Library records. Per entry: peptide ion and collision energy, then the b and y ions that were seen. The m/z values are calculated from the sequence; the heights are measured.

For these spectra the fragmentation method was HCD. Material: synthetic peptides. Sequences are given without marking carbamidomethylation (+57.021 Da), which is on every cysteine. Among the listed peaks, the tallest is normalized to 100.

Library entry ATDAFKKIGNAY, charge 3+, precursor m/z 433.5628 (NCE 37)
173.092 : 20 b2
182.081 : 100 y1
253.118 : 16 y2
288.119 : 33 b3
359.156 : 4 b4
397.232 : 3 y7 2+
470.766 : 4 y8 2+
506.285 : 4 y9 2+
537.267 : 4 y5
563.798 : 3 y10 2+
665.362 : 11 y6
793.457 : 10 y7
940.525 : 3 y8

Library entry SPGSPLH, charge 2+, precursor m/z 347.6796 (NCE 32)
156.077 : 100 y1
185.092 : 11 b2
242.114 : 15 b3
269.161 : 7 y2
304.164 : 30 y6 2+
366.214 : 28 y3
453.246 : 9 y4
510.267 : 31 y5
607.320 : 3 y6

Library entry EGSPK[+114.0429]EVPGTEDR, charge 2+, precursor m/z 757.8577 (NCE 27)
175.119 : 3 y1
274.103 : 1 b3
290.146 : 3 y2
419.188 : 1 y3
520.236 : 1 y4
577.258 : 4 y5
613.294 : 2 b5
621.310 : 100 y10 2+
664.826 : 11 y11 2+
674.310 : 71 y6
693.336 : 1 y12 2+
742.337 : 3 b6
773.379 : 15 y7
841.405 : 12 b7
902.421 : 14 y8
1144.559 : 3 y9
1241.612 : 3 y10

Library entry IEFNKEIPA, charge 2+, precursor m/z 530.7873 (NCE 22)
187.108 : 100 y2
243.134 : 23 b2
300.192 : 2 y3
390.202 : 1 b3
409.724 : 1 y7 2+
437.737 : 1 b7 2+
486.263 : 5 b8 2+
632.340 : 9 b5
671.372 : 3 y6
761.383 : 7 b6
818.441 : 23 y7
874.467 : 73 b7
947.483 : 4 y8

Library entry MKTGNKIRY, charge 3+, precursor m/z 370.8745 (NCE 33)
182.081 : 12 y1
260.143 : 6 b2
290.184 : 5 y4 2+
330.679 : 2 b6 2+
338.182 : 58 y2
347.206 : 12 y5 2+
375.716 : 25 y6 2+
426.240 : 41 y7 2+
451.266 : 100 y3
490.288 : 35 y8 2+
579.361 : 37 y4
693.404 : 25 y5
750.426 : 78 y6
851.473 : 81 y7

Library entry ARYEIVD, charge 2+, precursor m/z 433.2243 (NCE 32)
134.045 : 19 y1
228.146 : 3 b2
233.113 : 8 y2
260.629 : 2 b4 2+
391.209 : 2 b3
520.251 : 100 b4
633.336 : 73 b5
732.404 : 10 b6

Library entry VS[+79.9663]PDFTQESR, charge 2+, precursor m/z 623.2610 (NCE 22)
175.119 : 4 y1
262.151 : 14 y2
267.074 : 53 b2
391.194 : 8 y3
479.154 : 6 b4
490.228 : 100 y8 2+
519.252 : 12 y4
620.300 : 32 y5
626.222 : 3 b5
767.368 : 21 y6
882.395 : 13 y7
979.448 : 75 y8

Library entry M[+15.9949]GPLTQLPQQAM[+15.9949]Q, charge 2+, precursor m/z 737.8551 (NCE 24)
147.076 : 23 y1
294.112 : 28 y2
302.117 : 2 b3
365.149 : 13 y3
415.201 : 6 b4
493.208 : 7 y4
516.249 : 4 b5
621.266 : 2 y5
644.307 : 11 b6
718.319 : 100 y6
757.391 : 56 b7
831.403 : 14 y7
854.444 : 2 b8
959.461 : 3 y8
982.503 : 6 b9
1060.509 : 5 y9
1110.561 : 8 b10
1181.598 : 12 b11

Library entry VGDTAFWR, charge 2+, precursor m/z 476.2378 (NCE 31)
157.097 : 17 b2
175.119 : 7 y1
272.124 : 10 b3
361.198 : 8 y2
373.172 : 3 b4
444.209 : 1 b5
508.267 : 24 y3
579.304 : 28 y4
680.352 : 38 y5
795.378 : 39 y6
852.400 : 100 y7

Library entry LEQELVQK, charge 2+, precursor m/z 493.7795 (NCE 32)
147.113 : 27 y1
243.134 : 72 b2
244.166 : 2 y4 2+
275.171 : 51 y2
371.193 : 33 b3
372.716 : 5 y6 2+
374.240 : 54 y3
487.324 : 40 y4
500.235 : 14 b4
613.319 : 4 b5
616.366 : 47 y5
744.425 : 100 y6
873.468 : 57 y7

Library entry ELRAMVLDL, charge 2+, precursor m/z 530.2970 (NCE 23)
132.102 : 35 y1
243.134 : 1 b2
247.129 : 89 y2
350.694 : 5 b6 2+
360.213 : 16 y3
399.235 : 3 b3
407.236 : 5 b7 2+
459.281 : 2 y4
464.750 : 25 b8 2+
470.272 : 1 b4
601.313 : 14 b5
700.381 : 60 b6
813.465 : 100 b7
817.460 : 4 y7
928.492 : 73 b8

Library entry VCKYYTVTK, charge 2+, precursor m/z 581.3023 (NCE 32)
147.113 : 26 y1
248.160 : 51 y2
260.106 : 45 b2
347.229 : 11 y3
388.201 : 6 b3
448.277 : 21 y4
451.753 : 16 y7 2+
531.768 : 100 y8 2+
551.265 : 11 b4
611.340 : 40 y5
714.328 : 4 b5
774.403 : 85 y6
815.376 : 13 b6
902.498 : 83 y7
914.444 : 4 b7
1015.492 : 2 b8
1062.529 : 21 y8

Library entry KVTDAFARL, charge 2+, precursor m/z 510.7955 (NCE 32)
132.102 : 1 y1
228.171 : 8 b2
288.203 : 1 y2
329.218 : 1 b3
359.240 : 2 y3
444.245 : 3 b4
445.248 : 2 b8 2+
506.309 : 7 y4
577.346 : 30 y5
692.373 : 15 y6
793.420 : 100 y7
892.489 : 39 y8